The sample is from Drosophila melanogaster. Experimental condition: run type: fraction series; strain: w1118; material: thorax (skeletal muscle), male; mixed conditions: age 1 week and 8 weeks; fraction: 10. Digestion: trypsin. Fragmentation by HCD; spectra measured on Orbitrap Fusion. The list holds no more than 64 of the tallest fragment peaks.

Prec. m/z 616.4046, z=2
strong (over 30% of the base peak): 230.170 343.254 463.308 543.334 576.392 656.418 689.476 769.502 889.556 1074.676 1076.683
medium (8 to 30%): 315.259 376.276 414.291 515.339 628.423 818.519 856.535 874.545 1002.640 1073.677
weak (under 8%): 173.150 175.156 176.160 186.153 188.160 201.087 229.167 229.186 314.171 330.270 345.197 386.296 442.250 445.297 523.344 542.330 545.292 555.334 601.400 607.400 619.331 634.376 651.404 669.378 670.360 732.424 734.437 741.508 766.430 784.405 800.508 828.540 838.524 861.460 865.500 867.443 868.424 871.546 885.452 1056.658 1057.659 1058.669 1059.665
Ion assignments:
376.276  y1
463.308  y2
576.392  y3
689.476  y4
818.519  y5
889.556  y6
343.254  b1
414.291  b2
543.334  b3
656.418  b4
769.502  b5
856.535  b6
445.297  y2-H2O
800.508  y5-H2O
871.546  y6-H2O
838.524  b6-H2O
315.259  a1
386.296  a2
515.339  a3
628.423  a4
741.508  a5
828.540  a6
607.400  p-H2O++
201.087  AE internal
314.171  AEI internal
230.170  whole tag
Assignment: [+229.1629]-LAEILSK[+229.1629]
Assignment confidence: 90%
Alternatives: [+229.1629]-LAELISK[+229.1629] (10%)
Molecular formula: C51[13C]8H104N10[15N]2O15 | Precursor error: -0.5 ppm | Bond coverage: 6 of 6
Apparently also in the isolation window: [+229.1629]-DPLNDTVVDQFK[+229.1629] (3+), giving b2 442.250, y2 523.344, b3 555.334, y3 651.404, b4 669.378, y4 766.430, b5 784.405, y5 865.500, b6 885.452